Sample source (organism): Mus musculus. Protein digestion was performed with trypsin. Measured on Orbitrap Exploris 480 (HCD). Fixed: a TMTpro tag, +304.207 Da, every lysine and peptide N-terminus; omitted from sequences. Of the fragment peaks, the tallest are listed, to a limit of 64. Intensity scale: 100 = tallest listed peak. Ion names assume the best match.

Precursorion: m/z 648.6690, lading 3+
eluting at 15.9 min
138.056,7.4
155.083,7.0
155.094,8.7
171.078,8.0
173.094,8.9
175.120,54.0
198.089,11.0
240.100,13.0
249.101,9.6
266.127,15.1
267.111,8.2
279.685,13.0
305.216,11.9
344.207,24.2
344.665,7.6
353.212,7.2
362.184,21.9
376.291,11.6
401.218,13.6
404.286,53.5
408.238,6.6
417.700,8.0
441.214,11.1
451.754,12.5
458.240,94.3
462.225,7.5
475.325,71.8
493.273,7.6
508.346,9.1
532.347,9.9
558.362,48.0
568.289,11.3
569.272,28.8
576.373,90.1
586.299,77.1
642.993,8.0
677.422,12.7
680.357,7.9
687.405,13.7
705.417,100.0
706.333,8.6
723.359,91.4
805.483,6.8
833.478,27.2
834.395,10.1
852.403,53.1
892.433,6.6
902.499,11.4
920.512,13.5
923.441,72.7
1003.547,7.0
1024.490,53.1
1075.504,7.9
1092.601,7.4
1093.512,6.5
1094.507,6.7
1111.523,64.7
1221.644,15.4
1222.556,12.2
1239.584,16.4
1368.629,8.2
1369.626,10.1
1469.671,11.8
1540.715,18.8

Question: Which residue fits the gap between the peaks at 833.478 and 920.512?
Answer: They sit 87.034 apart, and that matches serine (S) (residue mass 87.032).

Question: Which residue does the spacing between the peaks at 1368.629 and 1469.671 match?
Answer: Taking the difference yields 101.042, in agreement with threonine (T), residue mass 101.048.

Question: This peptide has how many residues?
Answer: Length: 15 residues.

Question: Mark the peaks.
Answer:
mz,ion
175.12,y1
401.22,y3
458.24,y4
586.30,y5
723.36,y6
362.18,y6++
852.40,y7
923.44,y8
462.23,y8++
1024.49,y9
1111.52,y10
1239.58,y11
1368.63,y12
1469.67,y13
1540.72,y14
404.29,b1
475.33,b2
576.37,b3
705.42,b4
833.48,b5
920.51,b6
1092.60,b8
1221.64,b9
441.21,y4-NH3
568.29,y5-H2O
569.27,y5-NH3
706.33,y6-NH3
834.40,y7-H2O
417.70,y7-H2O++
1093.51,y10-H2O
1094.51,y10-NH3
1222.56,y11-NH3
558.36,b3-H2O
687.41,b4-H2O
902.50,b6-H2O
1003.55,b7-H2O
376.29,a1
677.42,a4
805.48,a5
642.99,precursor-NH3+++
155.08,int(GP)
173.09,int(AT)
249.10,int(EH-H2O)
266.13,int(HQ)
267.11,int(EH)
305.22,tag ion
1369.63,y12 M+1

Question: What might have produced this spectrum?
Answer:
  VATEQSTAEHQGPER 99%